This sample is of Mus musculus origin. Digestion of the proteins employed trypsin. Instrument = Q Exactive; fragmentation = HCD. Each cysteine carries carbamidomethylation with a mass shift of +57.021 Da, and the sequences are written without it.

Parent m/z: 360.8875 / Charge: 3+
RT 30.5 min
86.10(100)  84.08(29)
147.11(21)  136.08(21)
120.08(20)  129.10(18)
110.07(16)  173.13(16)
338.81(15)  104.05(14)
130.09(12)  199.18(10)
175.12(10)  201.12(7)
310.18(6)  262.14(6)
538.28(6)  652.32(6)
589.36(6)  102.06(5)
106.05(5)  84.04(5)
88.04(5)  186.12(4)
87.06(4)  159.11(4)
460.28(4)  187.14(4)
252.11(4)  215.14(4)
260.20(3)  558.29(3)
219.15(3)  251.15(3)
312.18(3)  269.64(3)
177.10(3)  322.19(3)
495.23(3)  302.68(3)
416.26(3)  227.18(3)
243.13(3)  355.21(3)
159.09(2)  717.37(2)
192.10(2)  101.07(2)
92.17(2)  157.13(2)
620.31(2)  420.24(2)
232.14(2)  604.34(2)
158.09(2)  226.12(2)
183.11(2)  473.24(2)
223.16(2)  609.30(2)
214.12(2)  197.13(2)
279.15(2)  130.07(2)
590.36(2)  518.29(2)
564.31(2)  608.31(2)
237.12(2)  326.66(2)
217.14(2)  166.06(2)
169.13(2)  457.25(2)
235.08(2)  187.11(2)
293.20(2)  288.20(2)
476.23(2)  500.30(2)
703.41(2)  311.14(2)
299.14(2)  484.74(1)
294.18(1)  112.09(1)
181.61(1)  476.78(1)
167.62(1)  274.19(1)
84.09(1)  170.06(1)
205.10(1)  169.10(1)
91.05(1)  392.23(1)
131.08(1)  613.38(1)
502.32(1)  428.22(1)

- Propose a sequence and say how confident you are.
  KIHLEVVDK, probability 0.95

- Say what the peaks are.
  84.04: Imm-E-H2O, 84.08: Imm-K-NH3, 86.10: Imm-L/I, 88.04: Imm-D, 102.06: Imm-E, 110.07: Imm-H, 129.10: y1-H2O, 130.09: y1-NH3, 147.11: y1, 181.61: b3-NH3(2+), 262.14: y2, 302.68: b5-NH3(2+), 355.21: precursor-NH3(3+), 420.24: y7(2+), 460.28: y4, 476.78: y8(2+), 604.34: b5-NH3, 703.41: b6-NH3

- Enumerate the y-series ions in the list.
  y1, y2, y4, y7 and y8.